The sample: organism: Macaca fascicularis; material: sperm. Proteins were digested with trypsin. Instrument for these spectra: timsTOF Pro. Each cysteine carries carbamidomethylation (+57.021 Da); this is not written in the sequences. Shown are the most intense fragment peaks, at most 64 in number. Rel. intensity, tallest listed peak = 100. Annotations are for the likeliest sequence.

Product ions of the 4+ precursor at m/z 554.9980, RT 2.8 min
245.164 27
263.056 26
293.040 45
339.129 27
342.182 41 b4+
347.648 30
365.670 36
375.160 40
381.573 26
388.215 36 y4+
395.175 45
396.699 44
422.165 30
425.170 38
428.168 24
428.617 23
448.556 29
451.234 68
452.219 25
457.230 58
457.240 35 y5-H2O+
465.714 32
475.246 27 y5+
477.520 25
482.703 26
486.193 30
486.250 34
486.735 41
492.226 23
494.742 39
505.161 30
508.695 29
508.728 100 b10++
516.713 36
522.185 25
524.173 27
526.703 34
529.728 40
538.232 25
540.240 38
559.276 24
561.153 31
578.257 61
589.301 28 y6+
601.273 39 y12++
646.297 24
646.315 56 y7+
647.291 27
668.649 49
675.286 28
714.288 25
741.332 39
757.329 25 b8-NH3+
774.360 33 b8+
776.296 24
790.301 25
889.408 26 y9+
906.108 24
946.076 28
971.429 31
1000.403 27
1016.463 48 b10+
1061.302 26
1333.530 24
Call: GGQVHHGTQNPSQDQGNSPSGK
Probability: 90%
Modified residues: none
Elemental formula: C88H137N33O35
Calculated monoisotopic mass: 2215.9955 Da
Error: -14.7 ppm
Explained intensity: 23%
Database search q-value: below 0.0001
Precursor neutral mass: 2215.963 Da
Order not fixed by the main ion series: G1-V4, H5-T8, Q9-N10, P11-Q13, D14-Q15, P19-K22